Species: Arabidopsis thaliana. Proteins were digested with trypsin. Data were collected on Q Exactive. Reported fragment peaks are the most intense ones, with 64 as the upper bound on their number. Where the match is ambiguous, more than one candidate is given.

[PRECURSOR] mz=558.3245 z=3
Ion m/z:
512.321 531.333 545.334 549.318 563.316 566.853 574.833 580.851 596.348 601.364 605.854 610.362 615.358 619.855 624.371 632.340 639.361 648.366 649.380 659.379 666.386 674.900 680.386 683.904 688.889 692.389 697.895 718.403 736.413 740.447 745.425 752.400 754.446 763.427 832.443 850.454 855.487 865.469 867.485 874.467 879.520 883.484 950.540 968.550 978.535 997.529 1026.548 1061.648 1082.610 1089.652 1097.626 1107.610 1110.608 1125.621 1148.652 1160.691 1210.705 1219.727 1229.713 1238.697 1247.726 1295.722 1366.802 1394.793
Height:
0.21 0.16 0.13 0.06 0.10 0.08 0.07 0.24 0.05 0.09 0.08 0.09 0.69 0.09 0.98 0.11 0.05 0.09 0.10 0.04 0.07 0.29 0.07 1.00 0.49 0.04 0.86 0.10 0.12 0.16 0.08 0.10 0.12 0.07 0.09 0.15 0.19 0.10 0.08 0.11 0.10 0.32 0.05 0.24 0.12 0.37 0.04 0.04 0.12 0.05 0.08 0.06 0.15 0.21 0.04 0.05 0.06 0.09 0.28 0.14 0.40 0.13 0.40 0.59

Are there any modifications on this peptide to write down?
None to report.

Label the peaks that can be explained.
624.371 (b12++), 697.895 (b13++), 615.358 (b12-H2O++), 1394.793 (b13), 688.889 (b13-H2O++), 1366.802 (a13), 1247.726 (b12), 1229.713 (b12-H2O), 580.851 (b11++), 512.321 (b5), 545.334 (b10++), 754.446 (b14++), 649.380 (int(PNRPIA)), 879.520 (b8), 1219.727 (a12), 745.425 (b14-H2O++), 1160.691 (b11), 950.540 (y8), 1089.652 (b10)

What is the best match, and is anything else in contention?
VGLKNPNRPIASFIF [very strong, 99%]

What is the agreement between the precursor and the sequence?
Error +3.3 ppm vs. calculated m/z 558.3226.